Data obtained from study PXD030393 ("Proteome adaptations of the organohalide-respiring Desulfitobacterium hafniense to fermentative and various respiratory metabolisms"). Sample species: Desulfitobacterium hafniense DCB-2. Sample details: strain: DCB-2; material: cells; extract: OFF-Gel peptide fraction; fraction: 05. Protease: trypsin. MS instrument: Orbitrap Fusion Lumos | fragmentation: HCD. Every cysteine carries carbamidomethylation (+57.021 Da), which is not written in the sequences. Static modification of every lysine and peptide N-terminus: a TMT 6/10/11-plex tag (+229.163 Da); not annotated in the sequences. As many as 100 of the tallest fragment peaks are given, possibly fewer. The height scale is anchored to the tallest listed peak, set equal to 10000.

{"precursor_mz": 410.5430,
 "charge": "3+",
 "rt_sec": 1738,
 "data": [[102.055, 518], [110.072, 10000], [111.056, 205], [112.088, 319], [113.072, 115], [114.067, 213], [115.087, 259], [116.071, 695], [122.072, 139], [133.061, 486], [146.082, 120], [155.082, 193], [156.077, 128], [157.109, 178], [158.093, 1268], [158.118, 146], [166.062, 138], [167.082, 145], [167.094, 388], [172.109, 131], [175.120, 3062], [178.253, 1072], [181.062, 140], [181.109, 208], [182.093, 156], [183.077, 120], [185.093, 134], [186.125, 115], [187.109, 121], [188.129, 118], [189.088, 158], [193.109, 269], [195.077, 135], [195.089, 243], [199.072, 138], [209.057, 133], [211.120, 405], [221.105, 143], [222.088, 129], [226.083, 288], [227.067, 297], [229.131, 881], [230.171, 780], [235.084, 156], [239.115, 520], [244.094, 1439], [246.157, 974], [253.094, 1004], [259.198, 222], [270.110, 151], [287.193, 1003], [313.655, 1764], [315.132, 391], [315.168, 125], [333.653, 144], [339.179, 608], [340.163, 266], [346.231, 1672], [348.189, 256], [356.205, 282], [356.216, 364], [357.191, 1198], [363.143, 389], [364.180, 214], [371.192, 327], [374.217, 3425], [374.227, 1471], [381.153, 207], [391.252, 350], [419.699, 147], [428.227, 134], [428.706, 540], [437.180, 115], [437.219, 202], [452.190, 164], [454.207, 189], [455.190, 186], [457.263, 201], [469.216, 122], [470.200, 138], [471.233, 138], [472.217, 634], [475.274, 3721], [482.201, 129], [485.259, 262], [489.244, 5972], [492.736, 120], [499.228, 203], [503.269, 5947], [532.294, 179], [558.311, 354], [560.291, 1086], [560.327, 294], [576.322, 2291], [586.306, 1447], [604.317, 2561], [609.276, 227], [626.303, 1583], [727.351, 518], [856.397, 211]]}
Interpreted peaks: y1 175.120, y2 246.157, y3 374.217, y4 489.244, y5 626.303, y5²⁺ 313.655, y6 727.351, y6²⁺ 364.180, y8²⁺ 472.217, b1 287.193, b2 374.227, b3 503.269, b4 604.317, b5²⁺ 371.192, b6 856.397, b6²⁺ 428.706, b7²⁺ 492.736, y1-H2O 157.109, y1-NH3 158.093, y2-NH3 229.131, y3-H2O 356.205, y3-NH3 357.191, y4-H2O 471.233, y5-NH3 609.276, b2-H2O 356.216, b3-H2O 485.259, b4-H2O 586.306, b6-H2O²⁺ 419.699, a1 259.198, a2 346.231, a3 475.274, a4 576.322, int(TH-CO) 211.120, int(TH-H2O) 221.105, int(TH) 239.115, int(DQ) 244.094, int(HD) 253.094, int(DQA) 315.132, int(HDQ) 381.153, int(HDQA) 452.190, int(SETH) 455.190, int(THDQ) 482.201, imm(E) 102.055, imm(H) 110.072, imm(R-NH3) 112.088, intact tag 230.171
Interpretation: GSETHDQAR (99%)
Modified residues: only the fixed ones | Elemental formula: C46[13C]4H81N16[15N]O19 | Precursor error: +5.9 ppm | Share of listed intensity explained: 82% | Bond coverage: 8 of 8 | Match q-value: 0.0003 | Protein match: Orotidine 5'-phosphate decarboxylase (pyrF, B8FT07) | Residues: 198-206 | Taxon: Desulfitobacterium hafniense | Stretches of unproven order: none